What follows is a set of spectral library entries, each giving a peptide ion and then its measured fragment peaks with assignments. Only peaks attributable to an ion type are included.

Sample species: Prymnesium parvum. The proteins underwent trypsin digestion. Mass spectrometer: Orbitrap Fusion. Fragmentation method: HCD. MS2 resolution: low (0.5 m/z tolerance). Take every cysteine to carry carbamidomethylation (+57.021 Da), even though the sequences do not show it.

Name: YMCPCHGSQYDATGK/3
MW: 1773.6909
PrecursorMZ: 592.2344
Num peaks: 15
136.1 100 immonium Y
147.1 24 y1
204.2 29 y2
267.1 87 a2
295.1 13 b2
305.1 22 y3
376.2 16 y4
491.2 10 y5
612.2 12 y11^2+
660.7 15 y12^2+
740.9 31 y13^2+
786.5 6 b13^2+
869.3 6 y8
926.4 24 y9
1063.4 15 y10
ID confidence: 0.99

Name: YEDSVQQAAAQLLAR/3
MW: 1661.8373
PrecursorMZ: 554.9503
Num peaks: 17
136.2 94 immonium Y
157.0 30 y1-18
175.1 97 y1
229.1 48 y2-17
246.1 73 y2
293.3 44 b2
342.1 30 y3-17
359.3 48 y3
361.8 82 b6^2+
408.3 34 b3
472.3 100 y4
477.2 58 b4-18
594.2 64 b5
600.5 45 y5
671.3 79 y6
742.3 86 y7
813.6 59 y8
ID confidence: 0.99

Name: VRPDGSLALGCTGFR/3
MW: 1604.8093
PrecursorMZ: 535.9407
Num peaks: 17
157.1 12 y1-18
175.1 31 y1
349.2 12 y6^2+
379.1 16 y3
398.7 8 b8^2+
462.2 18 y4-18
468.2 9 b4
480.3 14 y4
584.4 6 a6
594.3 12 b6-18
612.3 24 b6
640.3 17 y5
697.3 100 y6
725.4 25 b7
796.4 44 b8
810.4 26 y7
881.5 15 y8
ID confidence: 0.99

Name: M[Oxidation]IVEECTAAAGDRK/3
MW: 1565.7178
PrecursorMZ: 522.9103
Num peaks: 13
129.2 54 y1-18
147.2 42 y1
152.2 18 y2^2+
233.2 100 a2
261.1 39 b2
303.2 23 y2
360.2 21 b3
418.2 23 y3
475.3 42 y4
489.3 24 b4
546.3 54 y5
617.4 69 y6
688.4 40 y7
ID confidence: 0.99